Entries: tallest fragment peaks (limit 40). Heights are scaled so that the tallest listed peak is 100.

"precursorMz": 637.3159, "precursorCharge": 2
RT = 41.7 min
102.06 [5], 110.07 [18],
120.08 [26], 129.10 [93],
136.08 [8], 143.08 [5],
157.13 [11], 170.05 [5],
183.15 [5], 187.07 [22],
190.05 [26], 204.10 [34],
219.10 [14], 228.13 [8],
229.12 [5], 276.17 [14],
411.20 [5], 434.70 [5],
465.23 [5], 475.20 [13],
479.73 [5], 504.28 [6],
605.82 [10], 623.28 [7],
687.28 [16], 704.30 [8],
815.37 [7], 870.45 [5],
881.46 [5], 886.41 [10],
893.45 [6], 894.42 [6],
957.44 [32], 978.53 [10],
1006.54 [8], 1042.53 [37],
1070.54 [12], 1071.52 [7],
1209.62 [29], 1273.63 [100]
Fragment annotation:
- 204.10: y2
- 190.05: b1
- 475.20: b3
- 687.28: b5
- 815.37: b6
- 886.41: b7
- 957.44: b8
- 1070.54: b9
- 187.07: y2-NH3
- 411.20: b3-CH4SO
- 434.70: b7-H2O(2+)
- 1042.53: a9
- 102.06: Imm-E
Plausible peptides:
#1 [Acetyl]-M[Oxidation]ERPDKAALNA [confident]
Formula: C52H88N16O19S
Mass error: +3.1 ppm
Share of listed intensity explained: 34%
Source protein: Vacuolar ATPase assembly integral membrane protein VMA21 (VMA21, Q3ZAQ7)
Location: 1-11
Species: Homo sapiens
Measured neutral mass: 1272.617 Da
Residues whose order the peaks leave open: E2-R3, P4-D5, N10-A11

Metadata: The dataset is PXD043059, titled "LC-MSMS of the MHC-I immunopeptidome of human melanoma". The sample originates from Homo sapiens. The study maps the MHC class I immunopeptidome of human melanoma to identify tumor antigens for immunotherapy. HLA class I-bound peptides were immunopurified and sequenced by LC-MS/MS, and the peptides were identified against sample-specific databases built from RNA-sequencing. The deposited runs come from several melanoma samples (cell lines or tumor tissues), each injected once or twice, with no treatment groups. The sample: extract: MHC class I immunoprecipitated peptides. Was there a digestion step? No, the peptides were measured without protease treatment. Spectrometer: orbitrap.